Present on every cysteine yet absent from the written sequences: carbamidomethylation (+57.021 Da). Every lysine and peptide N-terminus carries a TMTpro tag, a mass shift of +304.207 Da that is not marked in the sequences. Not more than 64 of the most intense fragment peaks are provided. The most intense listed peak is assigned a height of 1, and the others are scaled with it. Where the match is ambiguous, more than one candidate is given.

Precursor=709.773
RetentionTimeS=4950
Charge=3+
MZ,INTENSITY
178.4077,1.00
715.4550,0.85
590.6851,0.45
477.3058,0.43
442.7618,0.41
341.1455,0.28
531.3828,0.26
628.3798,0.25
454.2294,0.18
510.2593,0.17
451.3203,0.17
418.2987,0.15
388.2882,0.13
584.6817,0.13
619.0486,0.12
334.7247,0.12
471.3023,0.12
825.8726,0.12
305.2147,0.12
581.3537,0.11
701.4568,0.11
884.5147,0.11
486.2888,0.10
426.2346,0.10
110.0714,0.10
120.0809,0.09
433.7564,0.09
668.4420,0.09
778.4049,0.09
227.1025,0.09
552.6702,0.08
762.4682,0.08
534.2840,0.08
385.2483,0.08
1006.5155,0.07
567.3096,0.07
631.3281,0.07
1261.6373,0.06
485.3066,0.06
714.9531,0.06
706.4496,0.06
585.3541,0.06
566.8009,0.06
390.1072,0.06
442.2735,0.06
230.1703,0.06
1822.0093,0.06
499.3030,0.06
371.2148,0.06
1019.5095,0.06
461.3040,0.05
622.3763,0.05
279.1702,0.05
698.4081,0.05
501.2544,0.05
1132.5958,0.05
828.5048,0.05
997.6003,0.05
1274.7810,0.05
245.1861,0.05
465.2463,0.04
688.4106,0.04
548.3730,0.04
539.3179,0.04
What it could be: {"IIHTDIKPENILL": "99%"}
Molecular formula: C86[13C]14H169N19[15N]4O26
Bond coverage: 9 of 12
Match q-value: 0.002
Residues the ladder does not order: P8-E9, N10-I11
Assigned peaks: y2 at 245.1861, y6 at 698.4081, b1 at 418.2987, b2 at 531.3828, b3 at 668.4420, b3^2+ at 334.7247, b4^2+ at 385.2483, b5 at 884.5147, b5^2+ at 442.7618, b6 at 997.6003, b6^2+ at 499.3030, b7^2+ at 715.4550, b9^2+ at 828.5048, b5-H2O^2+ at 433.7564, b7-H2O^2+ at 706.4496, internal PEN at 341.1455, internal PENI at 454.2294, internal PENIL at 567.3096, internal TDIK at 762.4682, imm(H) at 110.0714, whole tag at 305.2147

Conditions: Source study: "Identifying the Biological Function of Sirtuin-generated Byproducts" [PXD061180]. The sample material stems from Homo sapiens. Recorded for this sample: strain: HCT116; material: cell lysate; extract: soluble fraction after 48-58 °C heat gradient; multiplexed treatments: water control, O-acetyl-ADP-ribose, ADP-ribose, nicotinamide, NAD, AMP (1 mM each). Cleaved with trypsin. Note that the data were acquired on Orbitrap Fusion Lumos with HCD fragmentation.